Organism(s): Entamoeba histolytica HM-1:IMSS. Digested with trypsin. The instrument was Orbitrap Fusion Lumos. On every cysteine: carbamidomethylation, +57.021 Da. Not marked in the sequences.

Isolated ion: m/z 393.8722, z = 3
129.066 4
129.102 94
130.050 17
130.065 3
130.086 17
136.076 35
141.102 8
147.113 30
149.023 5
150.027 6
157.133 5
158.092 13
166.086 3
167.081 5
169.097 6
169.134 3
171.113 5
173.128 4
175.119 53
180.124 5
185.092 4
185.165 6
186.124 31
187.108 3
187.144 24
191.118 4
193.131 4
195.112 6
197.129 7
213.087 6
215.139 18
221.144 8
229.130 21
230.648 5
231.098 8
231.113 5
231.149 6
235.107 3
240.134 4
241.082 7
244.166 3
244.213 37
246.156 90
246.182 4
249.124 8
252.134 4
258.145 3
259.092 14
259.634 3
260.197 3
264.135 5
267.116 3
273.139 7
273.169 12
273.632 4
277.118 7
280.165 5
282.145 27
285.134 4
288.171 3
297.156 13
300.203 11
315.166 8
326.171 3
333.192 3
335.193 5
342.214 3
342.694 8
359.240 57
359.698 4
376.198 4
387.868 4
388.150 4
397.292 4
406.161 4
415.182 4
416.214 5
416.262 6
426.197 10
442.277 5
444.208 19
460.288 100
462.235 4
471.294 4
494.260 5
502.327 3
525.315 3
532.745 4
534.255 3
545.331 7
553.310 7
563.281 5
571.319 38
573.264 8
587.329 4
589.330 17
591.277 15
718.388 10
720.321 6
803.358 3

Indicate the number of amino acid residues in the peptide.
Its length is 10 residues.

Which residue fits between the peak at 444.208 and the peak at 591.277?
Taking the difference yields 147.069, in agreement with phenylalanine (F), residue mass 147.068.

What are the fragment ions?
- 175.119: y1
- 246.156: y2
- 359.240: y3
- 180.124: y3++
- 460.288: y4
- 230.648: y4++
- 589.330: y5
- 186.124: b2
- 315.166: b3
- 444.208: b4
- 591.277: b5
- 720.321: b6
- 158.092: y1-NH3
- 229.130: y2-NH3
- 342.214: y3-NH3
- 442.277: y4-H2O
- 571.319: y5-H2O
- 718.388: y6-H2O
- 359.698: y6-H2O++
- 169.097: b2-NH3
- 297.156: b3-H2O
- 426.197: b4-H2O
- 573.264: b5-H2O
- 803.358: b7-H2O
- 416.214: a4
- 563.281: a5
- 387.868: precursor-H2O+++
- 187.144: int TI-CO
- 197.129: int TI-H2O
- 213.087: int ET-H2O
- 215.139: int TI
- 231.098: int ET
- 240.134: int KE-H2O
- 241.082: int EE-H2O
- 249.124: int EF-CO
- 258.145: int KE
- 259.092: int EE
- 277.118: int EF
- 388.150: int EEF-H2O
- 406.161: int EEF
- 534.255: int KEEF

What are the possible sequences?
GKEEFETIAR
Estimated confidence: 0.99

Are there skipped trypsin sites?
1, on the C-terminal side of K2.